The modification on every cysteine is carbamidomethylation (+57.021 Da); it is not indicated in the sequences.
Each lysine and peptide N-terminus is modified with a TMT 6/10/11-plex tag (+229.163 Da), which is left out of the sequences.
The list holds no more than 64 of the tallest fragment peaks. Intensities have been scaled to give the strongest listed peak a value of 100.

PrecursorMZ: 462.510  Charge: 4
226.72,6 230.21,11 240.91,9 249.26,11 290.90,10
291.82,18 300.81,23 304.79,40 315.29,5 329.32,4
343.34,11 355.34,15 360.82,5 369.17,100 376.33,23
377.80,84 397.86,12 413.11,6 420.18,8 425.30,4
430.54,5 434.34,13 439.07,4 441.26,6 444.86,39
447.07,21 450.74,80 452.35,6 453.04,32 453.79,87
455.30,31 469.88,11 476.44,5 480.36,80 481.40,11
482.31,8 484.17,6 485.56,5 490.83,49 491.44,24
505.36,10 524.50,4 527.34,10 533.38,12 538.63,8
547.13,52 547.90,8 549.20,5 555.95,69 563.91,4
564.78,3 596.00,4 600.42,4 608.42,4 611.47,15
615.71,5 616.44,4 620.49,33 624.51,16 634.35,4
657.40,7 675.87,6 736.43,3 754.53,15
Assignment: IHQEGDALPGHSK
Conf.: 99%
Formula: C75[13C]8H133N21[15N]2O24; Theoretical neutral mass: 1846.0103 Da; Bonds covered: 11 of 12; From protein: Lysine-rich nucleolar protein 1 (KNOP1, Q1ED39); Neutral mass: 1846.011 Da
Interpreted peaks:
* 240.91 = b2^2
* 300.81 = y3^2
* 304.79 = b3^2
* 315.29 = a1
* 343.34 = b1
* 369.17 = b4^2
* 376.33 = y1
* 377.80 = y5^2
* 397.86 = b5^2
* 434.34 = y6^2
* 452.35 = a2
* 455.30 = b6^2
* 469.88 = y7^2
* 480.36 = b2
* 481.40 = b2 iso1
* 490.83 = b7^2
* 527.34 = y8^2
* 555.95 = y9^2
* 596.00 = b9^2
* 600.42 = y3
* 608.42 = b3
* 620.49 = y10^2
* 624.51 = b10^2
* 657.40 = y4
* 754.53 = y5

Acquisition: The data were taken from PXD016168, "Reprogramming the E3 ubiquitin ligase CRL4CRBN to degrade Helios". The sample was taken from Homo sapiens. Urea lysis, reduction/alkylation, methanol/chloroform precipitation, LysC/trypsin digestion, TMT 11-plex labelling, high-pH reversed-phase fractionation into 24 pooled fractions; nanoLC 190 min gradient on Orbitrap Fusion Lumos. The sample: run type: fraction series; strain: Jurkat; material: cells; health: T-cell acute lymphoblastic leukemia cell line; time: 4 hours; tmt channels: vehicle (DMSO) x3, ALV1 1 µM, ALV2 1 µM; fraction: 23. enzyme=trypsin. Acquisition details: instrument Orbitrap Fusion Lumos, fragmentation CID. Fragments were measured at unit resolution, so match them within 0.5 m/z.